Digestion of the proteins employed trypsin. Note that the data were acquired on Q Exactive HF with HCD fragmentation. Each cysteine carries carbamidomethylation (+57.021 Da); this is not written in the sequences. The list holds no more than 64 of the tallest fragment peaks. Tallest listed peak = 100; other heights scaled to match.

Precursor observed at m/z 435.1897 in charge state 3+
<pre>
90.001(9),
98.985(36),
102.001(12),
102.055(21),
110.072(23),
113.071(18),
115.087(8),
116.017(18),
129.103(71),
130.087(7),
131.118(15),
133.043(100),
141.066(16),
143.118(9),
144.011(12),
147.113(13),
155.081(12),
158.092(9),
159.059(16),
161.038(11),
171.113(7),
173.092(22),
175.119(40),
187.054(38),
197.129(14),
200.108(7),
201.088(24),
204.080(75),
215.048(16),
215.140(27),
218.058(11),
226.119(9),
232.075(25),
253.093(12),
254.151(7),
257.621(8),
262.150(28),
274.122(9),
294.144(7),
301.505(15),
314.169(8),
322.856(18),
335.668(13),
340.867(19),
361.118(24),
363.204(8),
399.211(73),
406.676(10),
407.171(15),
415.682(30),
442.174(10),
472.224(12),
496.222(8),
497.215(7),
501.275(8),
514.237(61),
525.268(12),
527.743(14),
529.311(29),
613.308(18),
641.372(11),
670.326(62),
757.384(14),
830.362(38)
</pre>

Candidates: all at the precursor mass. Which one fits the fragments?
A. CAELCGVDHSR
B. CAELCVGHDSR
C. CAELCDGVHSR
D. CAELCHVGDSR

A

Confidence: confident, 99%
Fragment annotation: 133.043 a1, 204.080 a2, 399.211 y3, 670.326 y6, 514.237 y4, 175.119 y1, 830.362 y7, 415.682 y7(2+), 262.150 y2, 232.075 b2, 201.088 int(AE), 361.118 b3, 110.072 imm H, 173.092 int(AE-CO), 102.055 imm E, 613.308 y5, 407.171 y7-NH3(2+), 527.743 y9-H2O(2+), 335.668 y6(2+), 253.093 int(DH), 472.224 y8(2+), 218.058 int(CG), 406.676 y7-H2O(2+), 274.122 int(LC), 158.092 y1-NH3, 257.621 y4(2+), 314.169 int(AEL), 496.222 y4-H2O, 497.215 y4-NH3, 200.108 y3(2+)